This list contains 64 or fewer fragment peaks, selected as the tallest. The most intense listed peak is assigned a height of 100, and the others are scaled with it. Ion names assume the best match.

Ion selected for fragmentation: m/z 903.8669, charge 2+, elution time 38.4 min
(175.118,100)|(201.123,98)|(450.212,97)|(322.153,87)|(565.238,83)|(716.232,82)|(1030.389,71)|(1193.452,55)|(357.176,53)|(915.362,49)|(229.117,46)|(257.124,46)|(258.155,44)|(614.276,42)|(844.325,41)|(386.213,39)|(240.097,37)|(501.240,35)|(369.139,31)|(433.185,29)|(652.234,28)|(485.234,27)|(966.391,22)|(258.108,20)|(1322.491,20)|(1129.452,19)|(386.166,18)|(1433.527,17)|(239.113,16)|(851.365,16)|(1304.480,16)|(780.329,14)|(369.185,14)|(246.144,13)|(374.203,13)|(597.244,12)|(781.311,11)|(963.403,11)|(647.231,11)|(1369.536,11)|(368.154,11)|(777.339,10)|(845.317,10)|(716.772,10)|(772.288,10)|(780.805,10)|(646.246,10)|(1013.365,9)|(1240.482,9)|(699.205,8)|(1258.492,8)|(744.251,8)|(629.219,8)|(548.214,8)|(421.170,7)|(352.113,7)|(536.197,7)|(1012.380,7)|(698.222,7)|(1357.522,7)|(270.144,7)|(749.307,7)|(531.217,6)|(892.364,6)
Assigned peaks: 175.12 is y1; 322.15 is y2; 450.21 is y3; 565.24 is y4; 716.23 is y5; 844.33 is y6; 915.36 is y7; 1030.39 is y8; 1193.45 is y9; 1322.49 is y10; 229.12 is b2; 357.18 is b3; 485.23 is b4; 614.28 is b5; 777.34 is b6; 892.36 is b7; 963.40 is b8; 1357.52 is b11; 258.16 is y2-CH4SO; 386.21 is y3-CH4SO; 433.19 is y3-NH3; 501.24 is y4-CH4SO; 548.21 is y4-NH3; 652.23 is y5-CH4SO; 698.22 is y5-H2O; 699.21 is y5-NH3; 780.33 is y6-CH4SO; 851.37 is y7-CH4SO; 966.39 is y8-CH4SO; 1012.38 is y8-H2O; 1013.37 is y8-NH3; 1129.45 is y9-CH4SO; 1258.49 is y10-CH4SO; 1304.48 is y10-H2O; 1433.53 is y11-NH3; 716.77 is y11-H2O++; 780.81 is y12-H2O++; 597.24 is b5-NH3; 201.12 is a2; 240.10 is int QE-H2O; 257.12 is int QQ; 258.11 is int QE; 368.15 is int QQE-H2O; 386.17 is int QQE; 421.17 is int QEY; 536.20 is int QEYD; 781.31 is y12-H2O++ isotope
Candidate: DIQQEYDAKC[Trioxidation]DQM[Oxidation]R
ID confidence: good, 90%
PTMs: trioxidation on C10 and oxidation on M13 | Calculated mass: 1805.7196 Da | Precursor error: -0.2 ppm | Bonds covered: 12 of 13 | Order not fixed by the main ion series: D1-I2

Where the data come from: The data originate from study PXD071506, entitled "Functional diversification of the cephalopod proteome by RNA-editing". The study covers Homo sapiens and Doryteuthis pealeii. Digest: trypsin. These are HCD spectra acquired on Orbitrap Exploris 480.